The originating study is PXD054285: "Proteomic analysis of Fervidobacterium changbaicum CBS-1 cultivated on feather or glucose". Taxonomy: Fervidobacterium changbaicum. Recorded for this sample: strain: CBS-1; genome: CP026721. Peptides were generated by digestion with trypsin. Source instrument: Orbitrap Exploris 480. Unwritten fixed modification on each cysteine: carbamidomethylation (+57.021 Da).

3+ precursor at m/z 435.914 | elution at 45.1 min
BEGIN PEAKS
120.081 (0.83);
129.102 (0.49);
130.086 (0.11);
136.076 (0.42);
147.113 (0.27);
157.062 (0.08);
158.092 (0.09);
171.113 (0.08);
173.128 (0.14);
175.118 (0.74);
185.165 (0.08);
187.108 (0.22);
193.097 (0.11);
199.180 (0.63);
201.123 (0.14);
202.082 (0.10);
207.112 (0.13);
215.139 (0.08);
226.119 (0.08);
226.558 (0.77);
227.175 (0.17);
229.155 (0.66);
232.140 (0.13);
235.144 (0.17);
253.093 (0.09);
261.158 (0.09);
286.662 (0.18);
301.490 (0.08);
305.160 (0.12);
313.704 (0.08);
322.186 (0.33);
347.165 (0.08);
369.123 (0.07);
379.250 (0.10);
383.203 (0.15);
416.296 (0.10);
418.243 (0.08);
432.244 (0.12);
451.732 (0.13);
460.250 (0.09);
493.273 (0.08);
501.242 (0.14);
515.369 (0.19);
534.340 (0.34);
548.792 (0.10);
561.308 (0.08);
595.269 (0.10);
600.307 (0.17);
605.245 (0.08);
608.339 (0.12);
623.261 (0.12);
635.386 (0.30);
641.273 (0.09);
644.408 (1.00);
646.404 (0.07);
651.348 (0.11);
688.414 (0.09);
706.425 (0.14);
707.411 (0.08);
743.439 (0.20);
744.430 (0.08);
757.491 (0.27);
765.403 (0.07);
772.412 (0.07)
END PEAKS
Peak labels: 120.081 -> immonium F; 175.118 -> y(1)+; 534.340 -> y(4)+; 322.186 -> y(2)+; 635.386 -> y(5)+; 600.307 -> b(6)+; 706.425 -> y(6)+; 501.242 -> b(5)+; 305.160 -> y(2)-NH3+; 202.082 -> b(2)+; 158.092 -> y(1)-NH3+; 688.414 -> y(6)-H2O+; 418.243 -> y(3)-NH3+
Top candidate: SNNKGVATVLFR
Estimated confidence: firm
Modifications: none | Calculated monoisotopic mass: 1304.7201 Da | Explained intensity: 27% | Bond coverage: 7 of 11 | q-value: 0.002 | Measured neutral mass: 1304.720 Da